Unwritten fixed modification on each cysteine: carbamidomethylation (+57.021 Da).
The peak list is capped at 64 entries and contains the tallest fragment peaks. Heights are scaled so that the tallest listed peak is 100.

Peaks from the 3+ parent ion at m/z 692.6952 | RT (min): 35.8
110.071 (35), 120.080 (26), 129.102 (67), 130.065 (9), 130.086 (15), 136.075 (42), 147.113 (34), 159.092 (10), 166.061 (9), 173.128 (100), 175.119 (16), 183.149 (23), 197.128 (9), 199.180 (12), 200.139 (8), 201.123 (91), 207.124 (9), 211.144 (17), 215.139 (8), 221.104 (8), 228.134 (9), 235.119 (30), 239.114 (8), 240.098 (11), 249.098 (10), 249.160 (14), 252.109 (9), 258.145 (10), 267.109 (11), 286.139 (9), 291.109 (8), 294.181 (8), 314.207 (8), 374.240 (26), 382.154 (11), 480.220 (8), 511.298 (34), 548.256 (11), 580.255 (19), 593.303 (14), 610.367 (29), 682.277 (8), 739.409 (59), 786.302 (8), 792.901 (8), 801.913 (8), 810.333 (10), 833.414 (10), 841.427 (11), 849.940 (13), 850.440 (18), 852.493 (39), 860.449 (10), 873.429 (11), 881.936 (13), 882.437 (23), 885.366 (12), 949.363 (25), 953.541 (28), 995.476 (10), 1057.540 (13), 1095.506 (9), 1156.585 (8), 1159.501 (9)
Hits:
1. SLLPHM[+15.9949]WNQTIEVHNLK: 75%
2. SLLPHMW[+15.9949]NQTIEVHNLK: 20%
Positional isomers that this scan does not fully resolve.
Interpreted peaks under the best match:
ion	m/z
immonium H	110.071
y1-18	129.102
y1-17	130.086
y1	147.113
immonium W	159.092
a2	173.128
LP-28 internal	183.149
TI-18 internal	197.128
NL-28 internal	200.139
b2	201.123
PH-28 internal	207.124
LP internal	211.144
TI internal	215.139
NL internal	228.134
PH internal	235.119
HN internal	252.109
b3	314.207
y3	374.240
PHM[+15.9949] internal	382.154
EVHN internal	480.220
y4	511.298
y5	610.367
PHM[+15.9949]WN internal	682.277
y6	739.409
PHM[+15.9949]WNQ internal	810.333
y13^2+	833.414
y14-64^2+	849.940
y14-64^2+ isotope	850.440
y7	852.493
y14-17^2+	873.429
y14^2+	881.936
y14^2+ isotope	882.437
y8	953.541
b8	995.476

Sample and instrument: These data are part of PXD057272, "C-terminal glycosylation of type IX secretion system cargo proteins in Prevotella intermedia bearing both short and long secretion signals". The sample was sourced from Prevotella intermedia ATCC 25611 = DSM 20706. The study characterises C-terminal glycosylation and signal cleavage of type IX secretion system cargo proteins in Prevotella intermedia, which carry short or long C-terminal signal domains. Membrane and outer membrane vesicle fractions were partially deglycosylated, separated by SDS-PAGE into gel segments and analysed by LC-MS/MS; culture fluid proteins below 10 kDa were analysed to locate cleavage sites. Digestion enzyme: trypsin. Tandem mass spectra were obtained on Orbitrap Fusion Lumos.